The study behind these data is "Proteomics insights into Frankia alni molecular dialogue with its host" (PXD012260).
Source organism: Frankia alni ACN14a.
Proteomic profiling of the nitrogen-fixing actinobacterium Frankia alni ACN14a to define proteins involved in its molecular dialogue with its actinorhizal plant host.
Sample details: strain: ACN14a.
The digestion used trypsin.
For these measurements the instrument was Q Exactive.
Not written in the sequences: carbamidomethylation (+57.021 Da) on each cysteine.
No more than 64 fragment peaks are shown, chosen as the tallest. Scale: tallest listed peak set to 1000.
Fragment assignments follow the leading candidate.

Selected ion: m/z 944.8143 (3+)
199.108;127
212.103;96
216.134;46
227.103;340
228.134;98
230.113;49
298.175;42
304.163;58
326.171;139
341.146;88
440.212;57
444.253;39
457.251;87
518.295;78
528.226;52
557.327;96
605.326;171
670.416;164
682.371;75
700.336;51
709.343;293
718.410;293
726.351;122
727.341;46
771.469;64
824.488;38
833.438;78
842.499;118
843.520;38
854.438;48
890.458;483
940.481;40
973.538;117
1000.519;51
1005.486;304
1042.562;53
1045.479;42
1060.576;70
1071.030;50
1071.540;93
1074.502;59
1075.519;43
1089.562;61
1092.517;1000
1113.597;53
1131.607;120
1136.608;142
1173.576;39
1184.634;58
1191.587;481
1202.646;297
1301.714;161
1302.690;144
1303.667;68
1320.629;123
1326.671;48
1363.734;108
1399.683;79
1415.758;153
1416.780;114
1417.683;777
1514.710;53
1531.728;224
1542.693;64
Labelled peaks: 199.108: b2-NH3+, 212.103: int NP, 216.134: b2+, 227.103: int PE, 230.113: int SAA, 304.163: y2+, 326.171: int PEV, 341.146: int NPE, 440.212: int VNPE, 518.295: y4+, 528.226: int PEVSD, 557.327: b5+, 605.326: y5+, 670.416: b6+, 700.336: y13-H2O++, 709.343: y13++, 718.410: y6+, 771.469: b7+, 824.488: b8-H2O+, 833.438: y7+, 842.499: b8+, 890.458: y8+, 973.538: b9+, 1005.486: y9+, 1042.562: b10-H2O+, 1060.576: b10+, 1074.502: y10-H2O+, 1092.517: y10+, 1113.597: b11-H2O+, 1131.607: b11+, 1173.576: y11-H2O+, 1184.634: b12-H2O+, 1191.587: y11+, 1202.646: b12+, 1301.714: b13+, 1320.629: y12+, 1399.683: y13-H2O+, 1415.758: b14+, 1417.683: y13+, 1514.710: y14-NH3+, 1531.728: y14+
Sequence: SKLDLITAMSAAVNPEVSDGDLSTIER
How sure: 99%
Molecular formula: C119H202N32O45S | Theoretical neutral mass: 2831.4223 Da | Error: -0.4 ppm | Source protein: Dihydroxy-acid dehydratase (ilvD, Q0RAS3) | Residues: 148-174 | Organism: Frankia alni | Precursor neutral mass: 2831.421 Da | Stretches of unproven order: S1-K2, L3-L5, T24-I25, E26-R27